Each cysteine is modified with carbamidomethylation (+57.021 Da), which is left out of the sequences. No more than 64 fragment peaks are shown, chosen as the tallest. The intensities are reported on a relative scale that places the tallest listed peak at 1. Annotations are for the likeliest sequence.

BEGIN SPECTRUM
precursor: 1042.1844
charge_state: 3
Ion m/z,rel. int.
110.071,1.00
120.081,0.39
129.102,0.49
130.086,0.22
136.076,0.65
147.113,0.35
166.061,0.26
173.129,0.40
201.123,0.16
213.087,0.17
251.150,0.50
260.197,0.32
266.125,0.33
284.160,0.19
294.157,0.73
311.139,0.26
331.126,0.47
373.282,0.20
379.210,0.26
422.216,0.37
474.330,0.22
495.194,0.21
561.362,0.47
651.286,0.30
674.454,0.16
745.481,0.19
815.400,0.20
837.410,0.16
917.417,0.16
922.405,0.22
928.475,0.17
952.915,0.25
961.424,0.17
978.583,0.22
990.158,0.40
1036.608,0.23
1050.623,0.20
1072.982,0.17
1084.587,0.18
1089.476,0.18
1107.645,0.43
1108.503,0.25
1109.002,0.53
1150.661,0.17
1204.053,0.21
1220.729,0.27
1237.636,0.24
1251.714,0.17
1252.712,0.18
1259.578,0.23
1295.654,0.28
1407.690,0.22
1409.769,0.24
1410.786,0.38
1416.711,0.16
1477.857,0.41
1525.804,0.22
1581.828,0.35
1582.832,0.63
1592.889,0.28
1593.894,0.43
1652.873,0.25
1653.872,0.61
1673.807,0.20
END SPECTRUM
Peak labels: no assignments
Rank 1: none found
Measured neutral mass: 3123.531 Da

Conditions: In terms of species, the sample is from Borreliella burgdorferi. Sample conditions: run type: fraction series; strain: B31-5A4; extract: total proteome, high pH reversed-phase fractionation; fraction: fraction 8.